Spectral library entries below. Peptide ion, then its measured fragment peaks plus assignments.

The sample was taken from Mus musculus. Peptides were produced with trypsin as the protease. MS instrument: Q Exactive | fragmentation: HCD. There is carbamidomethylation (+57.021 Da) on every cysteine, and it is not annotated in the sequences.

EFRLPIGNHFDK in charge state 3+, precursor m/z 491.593
110.072 / 31.3 "H immonium"
120.081 / 24.8 "F immonium"
129.103 / 22.2 "y(1)-H2O"
130.087 / 23.5 "y(1)-NH3"
136.076 / 19.7
147.113 / 26.1 "y(1)"
155.118 / 77.4
158.084 / 10.1
183.150 / 14.0
203.122 / 74.6
205.117 / 37.8
231.116 / 64.9
233.112 / 25.6
249.160 / 16.1
308.185 / 13.4
309.131 / 9.9 "internal-GNH"
322.183 / 29.2 "b(5)++"
345.206 / 9.6
363.181 / 14.1
409.207 / 14.1 "y(3)"
415.210 / 21.3 "b(3)-H2O"
433.221 / 16.8 "b(3)"
472.289 / 75.1
474.215 / 17.3
485.590 / 30.4 "precursor-H2O+++"
528.295 / 62.5 "b(4)-H2O"
546.309 / 50.6 "b(4)"
571.227 / 10.2
635.353 / 42.6
636.355 / 46.9
654.829 / 9.9 "b(11)-H2O++"
655.332 / 14.1 "b(11)-H2O++ isotope"
663.835 / 12.0 "b(11)++"
700.304 / 11.5 "y(6)-NH3"
717.331 / 48.2 "y(6)"
748.437 / 49.3
749.440 / 56.5
750.443 / 100.0
881.481 / 21.5
927.508 / 11.5 "b(8)"
Posterior probability: 0.99

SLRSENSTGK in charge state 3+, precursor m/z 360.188
84.045 / 9.8 "E-H2O immonium"
84.082 / 40.0 "K-NH3 immonium"
86.097 / 37.5 "L/I immonium"
87.056 / 24.2 "N immonium"
102.056 / 10.3 "E immonium"
129.103 / 51.5 "y(1)-H2O"
130.087 / 25.6 "y(1)-NH3"
147.113 / 53.1 "y(1)"
173.129 / 100.0 "a(2)"
175.119 / 18.5
186.124 / 12.3 "y(2)-H2O"
187.109 / 7.3 "y(2)-NH3"
201.124 / 12.0 "b(2)"
204.135 / 46.0 "y(2)"
217.082 / 11.9 "internal-SE"
244.166 / 38.9
273.156 / 12.4
305.183 / 25.0 "y(3)"
317.219 / 7.5
345.187 / 8.3
352.162 / 7.0
357.225 / 7.8 "b(3)"
373.183 / 8.8 "internal-RSE"
392.214 / 29.5 "y(4)"
422.202 / 11.1
430.715 / 14.2 "y(8)-H2O++"
431.209 / 34.3 "y(8)-NH3++"
439.721 / 50.3 "y(8)++"
464.193 / 17.7
475.291 / 6.7
478.745 / 8.1
487.751 / 31.0 "y(9)-NH3++"
489.231 / 7.8 "y(5)-NH3"
496.262 / 22.1 "y(9)++"
503.283 / 8.3
506.259 / 11.2 "y(5)"
545.308 / 7.3 "a(5)"
563.262 / 14.9
573.301 / 24.0 "b(5)"
687.343 / 11.5 "b(6)"
Posterior probability: 0.99